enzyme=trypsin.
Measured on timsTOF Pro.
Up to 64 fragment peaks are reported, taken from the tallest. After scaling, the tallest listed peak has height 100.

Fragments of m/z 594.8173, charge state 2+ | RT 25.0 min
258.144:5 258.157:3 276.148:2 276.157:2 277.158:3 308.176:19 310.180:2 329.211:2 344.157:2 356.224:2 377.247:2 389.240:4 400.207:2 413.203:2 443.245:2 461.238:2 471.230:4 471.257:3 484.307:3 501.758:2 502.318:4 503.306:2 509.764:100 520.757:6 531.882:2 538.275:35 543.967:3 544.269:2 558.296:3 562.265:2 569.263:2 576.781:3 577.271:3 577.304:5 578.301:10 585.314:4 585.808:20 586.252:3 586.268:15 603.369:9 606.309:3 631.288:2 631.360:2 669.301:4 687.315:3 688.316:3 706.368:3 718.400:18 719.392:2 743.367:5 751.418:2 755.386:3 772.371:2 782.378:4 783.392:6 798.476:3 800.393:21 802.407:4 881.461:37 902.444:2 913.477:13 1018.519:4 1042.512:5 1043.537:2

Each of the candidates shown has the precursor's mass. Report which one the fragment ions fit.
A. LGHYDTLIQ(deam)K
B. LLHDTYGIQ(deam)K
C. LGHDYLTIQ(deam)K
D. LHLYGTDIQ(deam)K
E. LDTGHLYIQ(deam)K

A, sequence LGHYDTLIQ(deam)K. Per candidate, the matched b and y ions number 17 for A, 8 for B, 12 for C, 7 for D and 6 for E.

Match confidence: 99%
Ion assignments:
mz,ion
258.144,y2-H2O
276.157,y2
308.176,b3
344.157,b6^2
389.240,y3
471.230,b4
502.318,y4
509.764,y8^2
538.275,y9^2
585.808,precursor-H2O^2
586.268,b5
603.369,y5
669.301,b6-H2O
687.315,b6
718.400,y6
782.378,b7-H2O
800.393,b7
881.461,y7
913.477,b8
1018.519,y8
1042.512,b9